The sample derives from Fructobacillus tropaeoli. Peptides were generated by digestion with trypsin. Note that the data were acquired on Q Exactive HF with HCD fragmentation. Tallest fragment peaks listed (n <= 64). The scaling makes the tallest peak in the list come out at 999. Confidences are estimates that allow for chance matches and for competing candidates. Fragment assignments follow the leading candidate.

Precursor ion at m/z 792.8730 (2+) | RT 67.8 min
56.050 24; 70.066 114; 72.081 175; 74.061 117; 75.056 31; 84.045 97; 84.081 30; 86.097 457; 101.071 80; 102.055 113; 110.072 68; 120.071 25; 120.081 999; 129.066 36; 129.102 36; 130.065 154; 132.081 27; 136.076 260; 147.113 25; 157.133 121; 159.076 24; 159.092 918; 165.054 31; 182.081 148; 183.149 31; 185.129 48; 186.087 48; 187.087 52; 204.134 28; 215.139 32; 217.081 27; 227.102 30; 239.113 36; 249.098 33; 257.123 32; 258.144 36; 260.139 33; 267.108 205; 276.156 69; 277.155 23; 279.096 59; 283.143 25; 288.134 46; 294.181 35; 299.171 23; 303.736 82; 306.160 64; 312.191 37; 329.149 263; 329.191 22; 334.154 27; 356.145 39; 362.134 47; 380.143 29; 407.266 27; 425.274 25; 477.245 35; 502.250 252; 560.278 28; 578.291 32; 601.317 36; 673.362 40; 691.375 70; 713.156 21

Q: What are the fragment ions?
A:
182.081  y1
329.149  y2
267.108  b2
477.245  b4
578.291  b5
691.375  b6
249.098  b2-H2O
560.278  b5-H2O
673.362  b6-H2O
239.113  a2
215.139  int. IT
217.081  int. DT
227.102  int. EP
260.139  int. TW-CO
277.155  int. IY
279.096  int. YD
288.134  int. TW
294.181  int. PIT-H2O
306.160  int. WF-CO
312.191  int. PIT
334.154  int. WF
362.134  int. YDT-H2O
380.143  int. YDT
425.274  int. PITI
70.066  immonium P
74.061  immonium T
84.045  immonium E-H2O
86.097  immonium L/I
102.055  immonium E
110.072  immonium H
120.081  immonium F
136.076  immonium Y
159.092  immonium W

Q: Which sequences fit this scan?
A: HEPITIYDTWFY
Estimated confidence: near certain, 99%